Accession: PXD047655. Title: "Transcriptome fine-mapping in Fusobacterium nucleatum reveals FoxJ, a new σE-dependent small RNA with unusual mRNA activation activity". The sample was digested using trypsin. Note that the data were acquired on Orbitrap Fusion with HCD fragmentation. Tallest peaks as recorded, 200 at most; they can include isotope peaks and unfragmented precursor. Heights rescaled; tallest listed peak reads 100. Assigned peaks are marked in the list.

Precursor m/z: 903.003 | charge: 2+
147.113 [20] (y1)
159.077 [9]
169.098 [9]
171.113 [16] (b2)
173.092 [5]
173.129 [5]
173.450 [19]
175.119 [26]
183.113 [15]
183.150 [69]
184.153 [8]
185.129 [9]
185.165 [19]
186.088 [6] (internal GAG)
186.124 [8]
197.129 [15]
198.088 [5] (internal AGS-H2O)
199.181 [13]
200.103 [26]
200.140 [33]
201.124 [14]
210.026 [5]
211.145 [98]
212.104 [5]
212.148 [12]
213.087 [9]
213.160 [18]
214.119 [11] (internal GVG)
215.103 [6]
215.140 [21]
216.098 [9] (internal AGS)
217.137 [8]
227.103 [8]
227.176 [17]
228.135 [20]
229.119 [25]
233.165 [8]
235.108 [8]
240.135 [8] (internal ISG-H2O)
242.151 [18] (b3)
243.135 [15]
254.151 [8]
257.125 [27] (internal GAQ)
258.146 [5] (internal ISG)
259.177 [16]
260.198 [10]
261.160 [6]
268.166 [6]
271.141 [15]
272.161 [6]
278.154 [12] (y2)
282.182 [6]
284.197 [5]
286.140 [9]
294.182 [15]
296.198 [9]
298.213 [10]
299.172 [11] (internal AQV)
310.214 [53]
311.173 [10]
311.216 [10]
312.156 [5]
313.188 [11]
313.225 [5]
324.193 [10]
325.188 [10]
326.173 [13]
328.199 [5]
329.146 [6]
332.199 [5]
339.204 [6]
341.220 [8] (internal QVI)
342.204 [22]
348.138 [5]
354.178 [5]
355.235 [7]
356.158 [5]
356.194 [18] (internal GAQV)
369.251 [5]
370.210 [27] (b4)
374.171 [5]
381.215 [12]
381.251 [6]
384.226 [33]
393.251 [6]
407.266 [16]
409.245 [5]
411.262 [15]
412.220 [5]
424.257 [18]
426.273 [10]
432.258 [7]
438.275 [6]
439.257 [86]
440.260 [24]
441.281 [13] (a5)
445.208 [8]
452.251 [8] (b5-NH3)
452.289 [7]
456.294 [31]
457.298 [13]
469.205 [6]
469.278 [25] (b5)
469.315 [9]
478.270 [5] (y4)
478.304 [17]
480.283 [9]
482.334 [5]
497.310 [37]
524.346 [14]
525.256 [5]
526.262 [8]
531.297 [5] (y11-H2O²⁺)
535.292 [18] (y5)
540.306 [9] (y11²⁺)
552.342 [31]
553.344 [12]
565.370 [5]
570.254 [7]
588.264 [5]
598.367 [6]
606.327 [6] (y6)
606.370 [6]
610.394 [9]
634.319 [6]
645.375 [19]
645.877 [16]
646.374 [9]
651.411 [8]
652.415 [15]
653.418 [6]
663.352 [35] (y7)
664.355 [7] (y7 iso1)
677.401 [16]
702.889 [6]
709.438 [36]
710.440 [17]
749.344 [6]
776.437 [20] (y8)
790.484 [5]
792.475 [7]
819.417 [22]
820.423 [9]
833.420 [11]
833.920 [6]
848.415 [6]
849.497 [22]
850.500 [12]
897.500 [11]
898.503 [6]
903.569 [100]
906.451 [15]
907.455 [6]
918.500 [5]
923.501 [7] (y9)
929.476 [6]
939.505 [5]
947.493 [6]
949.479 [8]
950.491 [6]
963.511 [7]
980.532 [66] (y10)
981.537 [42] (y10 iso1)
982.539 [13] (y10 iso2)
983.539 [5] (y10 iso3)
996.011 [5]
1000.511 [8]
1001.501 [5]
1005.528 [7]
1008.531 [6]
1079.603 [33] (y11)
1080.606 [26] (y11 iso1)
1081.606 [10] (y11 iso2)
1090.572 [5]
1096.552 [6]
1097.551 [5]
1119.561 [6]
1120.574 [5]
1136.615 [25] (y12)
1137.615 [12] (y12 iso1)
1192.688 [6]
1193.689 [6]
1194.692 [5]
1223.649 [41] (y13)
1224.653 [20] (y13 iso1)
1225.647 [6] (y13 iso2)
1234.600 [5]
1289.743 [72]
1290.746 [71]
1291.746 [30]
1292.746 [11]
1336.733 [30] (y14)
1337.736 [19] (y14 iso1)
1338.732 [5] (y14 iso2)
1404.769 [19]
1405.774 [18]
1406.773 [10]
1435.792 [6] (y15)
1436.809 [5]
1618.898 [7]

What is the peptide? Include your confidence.
LGAQVISGVGFLGAGSIMK (almost certain)

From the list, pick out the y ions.
y1, y2, y4, y5, y6, y7, y8, y9, y10, y11, y12, y13, y14 and y15.

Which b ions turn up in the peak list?
b2, b3, b4 and b5.